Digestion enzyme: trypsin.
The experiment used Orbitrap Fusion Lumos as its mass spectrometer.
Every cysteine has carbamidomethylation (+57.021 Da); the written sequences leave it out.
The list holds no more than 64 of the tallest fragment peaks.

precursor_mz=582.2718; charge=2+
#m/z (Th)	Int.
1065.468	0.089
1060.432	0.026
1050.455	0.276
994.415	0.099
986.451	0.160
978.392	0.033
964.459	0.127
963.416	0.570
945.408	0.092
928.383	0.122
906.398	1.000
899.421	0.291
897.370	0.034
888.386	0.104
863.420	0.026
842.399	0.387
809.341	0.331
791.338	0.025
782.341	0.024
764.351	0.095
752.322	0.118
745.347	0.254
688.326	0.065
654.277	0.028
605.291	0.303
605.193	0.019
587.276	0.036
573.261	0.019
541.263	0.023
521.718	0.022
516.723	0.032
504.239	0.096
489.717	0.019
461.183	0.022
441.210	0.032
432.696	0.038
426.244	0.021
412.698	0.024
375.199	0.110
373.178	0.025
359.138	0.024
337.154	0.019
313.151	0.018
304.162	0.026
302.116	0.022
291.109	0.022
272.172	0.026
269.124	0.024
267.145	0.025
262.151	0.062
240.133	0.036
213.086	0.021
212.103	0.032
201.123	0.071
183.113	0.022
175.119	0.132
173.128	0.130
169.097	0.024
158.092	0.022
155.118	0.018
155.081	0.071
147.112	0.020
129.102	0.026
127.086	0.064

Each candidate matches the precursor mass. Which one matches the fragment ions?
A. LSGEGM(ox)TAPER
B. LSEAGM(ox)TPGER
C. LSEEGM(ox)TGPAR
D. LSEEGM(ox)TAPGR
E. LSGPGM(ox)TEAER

E, peptide LSGPGM(ox)TEAER. Count the b and y ions that match: 6 for A, 5 for B, 4 for C, 4 for D and 11 for E.

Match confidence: confident
Fragment annotation:
175.119: y1
304.162: y2
375.199: y3
504.239: y4
605.291: y5
752.322: y6
809.341: y7
906.398: y8
963.416: y9
1050.455: y10
201.123: b2
158.092: y1-NH3
587.276: y5-H2O
688.326: y6-CH4SO
745.347: y7-CH4SO
791.338: y7-H2O
842.399: y8-CH4SO
888.386: y8-H2O
899.421: y9-CH4SO
945.408: y9-H2O
986.451: y10-CH4SO
516.723: y10-H2O++
183.113: b2-H2O
240.133: b3-H2O
173.128: a2
573.261: precursor-H2O++
127.086: int(GP-CO)
155.081: int(GP)
212.103: int(GPG)
302.116: int(PGM(ox))
359.138: int(GPGM(ox))